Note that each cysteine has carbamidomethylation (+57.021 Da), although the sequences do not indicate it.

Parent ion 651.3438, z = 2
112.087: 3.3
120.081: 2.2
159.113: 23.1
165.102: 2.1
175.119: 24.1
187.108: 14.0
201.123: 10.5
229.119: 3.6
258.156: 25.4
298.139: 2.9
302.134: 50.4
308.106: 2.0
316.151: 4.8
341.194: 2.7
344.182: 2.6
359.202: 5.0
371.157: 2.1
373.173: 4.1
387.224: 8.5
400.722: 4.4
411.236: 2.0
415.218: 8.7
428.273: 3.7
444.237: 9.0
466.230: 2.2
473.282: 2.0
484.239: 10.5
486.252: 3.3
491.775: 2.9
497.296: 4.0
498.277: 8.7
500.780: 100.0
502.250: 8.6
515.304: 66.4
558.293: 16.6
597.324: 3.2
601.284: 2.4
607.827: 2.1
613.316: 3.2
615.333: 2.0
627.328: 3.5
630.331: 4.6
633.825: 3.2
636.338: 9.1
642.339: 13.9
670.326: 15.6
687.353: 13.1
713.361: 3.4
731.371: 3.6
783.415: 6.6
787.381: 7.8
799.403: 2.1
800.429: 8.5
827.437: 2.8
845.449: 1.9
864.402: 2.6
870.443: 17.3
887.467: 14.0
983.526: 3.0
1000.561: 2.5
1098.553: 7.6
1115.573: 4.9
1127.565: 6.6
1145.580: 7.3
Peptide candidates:
- SVDISLGDSPRR 99%
Modifications: none
Formula: C53H92N18O20
Backbone bonds with an ion: 10 of 11
Order not fixed by the main ion series: P10-R11
Fragment ions: imm(R-NH3) at 112.087 | a2 at 159.113 | y1 at 175.119 | b2 at 187.108 | int. IS at 201.123 | int. DI at 229.119 | int. DIS-H2O at 298.139 | b3 at 302.134 | int. DIS at 316.151 | int. SPR at 341.194 | y6++ at 344.182 | int. SLGD at 373.173 | a4 at 387.224 | y7++ at 400.722 | b4 at 415.218 | y3 at 428.273 | y8++ at 444.237 | b5-H2O at 484.239 | y9-H2O++ at 491.775 | y4-H2O at 497.296 | y4-NH3 at 498.277 | y9++ at 500.780 | b5 at 502.250 | y4 at 515.304 | y10++ at 558.293 | b6-H2O at 597.324 | y11++ at 607.827 | b6 at 615.333 | y5 at 630.331 | prec-H2O++ at 642.339 | y6-NH3 at 670.326 | y6 at 687.353 | y7-NH3 at 783.415 | b8 at 787.381 | y8-NH3 at 870.443 | y8 at 887.467 | y9-NH3 at 983.526 | y9 at 1000.561 | y10-NH3 at 1098.553 | y10 at 1115.573 | b11 at 1127.565

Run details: Sample details: run type: standard. The experiment used HCD for fragmentation. The sample consists of synthetic peptides.